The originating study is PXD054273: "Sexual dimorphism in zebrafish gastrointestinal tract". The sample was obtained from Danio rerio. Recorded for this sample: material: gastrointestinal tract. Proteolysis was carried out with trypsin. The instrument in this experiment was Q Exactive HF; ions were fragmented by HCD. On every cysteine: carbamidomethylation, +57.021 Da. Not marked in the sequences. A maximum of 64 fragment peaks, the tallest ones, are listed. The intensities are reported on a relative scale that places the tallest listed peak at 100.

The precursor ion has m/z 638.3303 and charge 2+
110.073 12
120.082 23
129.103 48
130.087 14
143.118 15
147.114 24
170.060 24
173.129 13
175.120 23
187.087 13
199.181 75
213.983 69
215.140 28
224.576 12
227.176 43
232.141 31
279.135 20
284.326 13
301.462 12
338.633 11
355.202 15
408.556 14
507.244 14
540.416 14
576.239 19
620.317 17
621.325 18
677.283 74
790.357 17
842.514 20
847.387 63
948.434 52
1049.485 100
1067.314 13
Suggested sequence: ILTTGITNDDGR (high)
PTMs: none | Formula: C52H90N16O21 | Precursor error: -0.5 ppm | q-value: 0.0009 | Precursor neutral mass: 1274.646 Da | Peptide ends: one end was not made by the enzyme | Order not fixed by the main ion series: N8-D10
Ions assigned: 175.120 [y1], 199.181 [a2], 215.140 [LT internal], 227.176 [b2], 232.141 [y2], 576.239 [y5], 677.283 [y6], 790.357 [y7], 847.387 [y8], 948.434 [y9], 1049.485 [y10]